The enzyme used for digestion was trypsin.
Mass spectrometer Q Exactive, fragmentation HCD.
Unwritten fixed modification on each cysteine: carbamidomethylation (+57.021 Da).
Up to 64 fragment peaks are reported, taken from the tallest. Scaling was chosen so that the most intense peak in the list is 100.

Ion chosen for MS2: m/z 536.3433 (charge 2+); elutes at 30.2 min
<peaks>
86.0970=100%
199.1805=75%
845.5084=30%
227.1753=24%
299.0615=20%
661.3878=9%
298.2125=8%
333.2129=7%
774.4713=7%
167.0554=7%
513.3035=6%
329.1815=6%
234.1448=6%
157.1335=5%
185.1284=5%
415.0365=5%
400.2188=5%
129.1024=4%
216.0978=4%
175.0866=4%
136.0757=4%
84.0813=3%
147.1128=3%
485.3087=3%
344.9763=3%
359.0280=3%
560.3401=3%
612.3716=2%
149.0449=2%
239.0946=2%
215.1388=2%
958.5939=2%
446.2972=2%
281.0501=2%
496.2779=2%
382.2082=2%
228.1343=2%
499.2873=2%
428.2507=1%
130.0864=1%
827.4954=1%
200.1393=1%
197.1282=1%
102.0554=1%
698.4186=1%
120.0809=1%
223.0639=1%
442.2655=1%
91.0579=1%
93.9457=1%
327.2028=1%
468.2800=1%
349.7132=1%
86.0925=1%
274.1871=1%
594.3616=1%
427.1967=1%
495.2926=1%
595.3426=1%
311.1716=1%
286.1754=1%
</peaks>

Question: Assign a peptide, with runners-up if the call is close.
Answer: LIALTNIVSK [99%]

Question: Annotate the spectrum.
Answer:
m/z 84.08: imm. K-NH3
m/z 86.10: imm. L/I
m/z 129.10: y1-H2O
m/z 130.09: y1-NH3
m/z 147.11: y1
m/z 157.13: int IA-CO
m/z 185.13: int IA
m/z 197.13: int LT-H2O
m/z 199.18: a2
m/z 200.14: int NI-CO
m/z 215.14: int LT
m/z 216.10: int TN
m/z 227.18: b2
m/z 228.13: int NI
m/z 234.14: y2
m/z 286.18: int ALT
m/z 298.21: b3
m/z 311.17: int LTN-H2O
m/z 327.20: int NIV
m/z 329.18: int LTN
m/z 333.21: y3
m/z 400.22: int ALTN
m/z 428.25: int TNIV
m/z 442.27: int LTNI
m/z 446.30: y4
m/z 560.34: y5
m/z 661.39: y6
m/z 774.47: y7
m/z 827.50: y8-H2O
m/z 845.51: y8
m/z 958.59: y9

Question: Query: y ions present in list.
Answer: y1, y2, y3, y4, y5, y6, y7, y8 and y9.

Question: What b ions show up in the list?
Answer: b2 and b3.

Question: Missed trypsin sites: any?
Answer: None.